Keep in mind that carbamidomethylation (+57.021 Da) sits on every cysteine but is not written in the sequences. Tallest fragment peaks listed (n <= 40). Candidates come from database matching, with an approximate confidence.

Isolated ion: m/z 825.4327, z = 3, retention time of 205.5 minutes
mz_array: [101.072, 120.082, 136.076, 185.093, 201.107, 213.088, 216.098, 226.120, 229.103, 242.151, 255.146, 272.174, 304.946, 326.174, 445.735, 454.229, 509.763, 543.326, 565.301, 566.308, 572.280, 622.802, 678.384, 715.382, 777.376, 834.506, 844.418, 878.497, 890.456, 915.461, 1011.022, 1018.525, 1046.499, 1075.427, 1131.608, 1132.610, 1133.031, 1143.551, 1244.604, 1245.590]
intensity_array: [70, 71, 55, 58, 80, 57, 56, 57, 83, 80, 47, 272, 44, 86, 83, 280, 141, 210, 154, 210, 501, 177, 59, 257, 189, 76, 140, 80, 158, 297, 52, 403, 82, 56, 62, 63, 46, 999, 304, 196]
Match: DPIQPPELQLVTPMAEGDTGLPR (confident, 98%)
Calculated monoisotopic mass: 2473.2523 Da
Precursor mass error: +9.7 ppm
Share of listed intensity explained: 83%
Bond coverage: 15 of 22
Protein match: Ubiquitin carboxyl-terminal hydrolase 19 (USP19, O94966)
Position in protein: 906-928
Order not fixed by the main ion series: D1-P2, P5-E7, G17-D18, T19-L21, P22-R23
Labelled peaks: Imm-Q = 101.072; a2 = 185.093; internal PM-CO = 201.107; b2 = 213.088; internal QP = 226.120; internal PM = 229.103; internal IQ = 242.151; y2-NH3 = 255.146; y2 = 272.174; b3 = 326.174; b4 = 454.229; y5 = 543.326; internal PPELQ = 565.301; y11++ = 572.280; y12++ = 622.802; internal PPELQL = 678.384; y7 = 715.382; b7 = 777.376; y8 = 844.418; b8 = 890.456; y9 = 915.461; y19++ = 1011.022; b9 = 1018.525; y10 = 1046.499; b10 = 1131.608; b10 iso1 = 1132.610; y11 = 1143.551; y12 = 1244.604

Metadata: The sample under study is from Homo sapiens. Recorded for this sample: method: Q Exactive, LC-MS/MS. The peptides result from digestion with trypsin. The technique used to fragment the peptides was HCD.